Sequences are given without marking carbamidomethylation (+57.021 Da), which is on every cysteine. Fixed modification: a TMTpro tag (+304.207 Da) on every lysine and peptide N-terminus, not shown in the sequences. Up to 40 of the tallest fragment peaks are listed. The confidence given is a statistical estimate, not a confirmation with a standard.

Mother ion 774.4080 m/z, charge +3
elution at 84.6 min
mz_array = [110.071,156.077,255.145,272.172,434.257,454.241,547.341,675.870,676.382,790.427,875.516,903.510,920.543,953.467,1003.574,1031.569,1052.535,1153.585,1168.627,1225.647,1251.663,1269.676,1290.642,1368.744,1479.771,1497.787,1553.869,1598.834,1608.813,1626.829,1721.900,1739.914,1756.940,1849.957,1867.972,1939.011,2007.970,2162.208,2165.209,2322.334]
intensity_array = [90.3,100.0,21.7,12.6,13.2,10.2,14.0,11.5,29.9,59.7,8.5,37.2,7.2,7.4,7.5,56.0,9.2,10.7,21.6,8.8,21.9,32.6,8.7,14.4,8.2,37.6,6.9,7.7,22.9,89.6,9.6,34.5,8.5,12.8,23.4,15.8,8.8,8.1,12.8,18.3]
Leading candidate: ELENLQHTVEELQAQVH, probability 0.99
Mods: only the fixed ones
Calculated mass: 2320.1984 Da
Precursor error: +1.6 ppm
Intensity explained: 90%
Bond coverage: 16 of 16
Protein match: GRIP1-associated protein 1 (Gripap1, Q9JHZ4)
Residues: 496-512
Species: Rattus norvegicus
Measured neutral mass: 2320.202 Da
Explained peaks: 156.077 = y1, 110.071 = H immonium, 1626.829 = b11, 790.427 = b4, 1031.569 = b6, 1497.787 = b10, 903.510 = b5, 1739.914 = b12, 1269.676 = b8, 676.382 = b3, 1867.972 = b13, 1608.813 = b11-18, 1251.663 = b8-18, 255.145 = y2, 1168.627 = b7, 1939.011 = b14, 1368.744 = b9, 547.341 = b2, 434.257 = b1, 1849.957 = b13-18, 675.870 = b9-18(2+), 1153.585 = y10, 454.241 = y4, 1721.900 = b12-18, 1052.535 = y9, 1290.642 = y11, 875.516 = a5, 1479.771 = b10-18, 1598.834 = a11, 1003.574 = a6, 953.467 = y8

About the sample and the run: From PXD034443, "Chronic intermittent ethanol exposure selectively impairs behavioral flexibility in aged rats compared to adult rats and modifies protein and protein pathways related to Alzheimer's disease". Species: Rattus norvegicus. Conditions of this sample: material: hippocampus; time: aged (70 weeks old at start); tmt mix: ethanol gavage and water gavage rats; fraction: 16. Digestion: trypsin. The mass spectrometer used for acquisition was Q Exactive HF.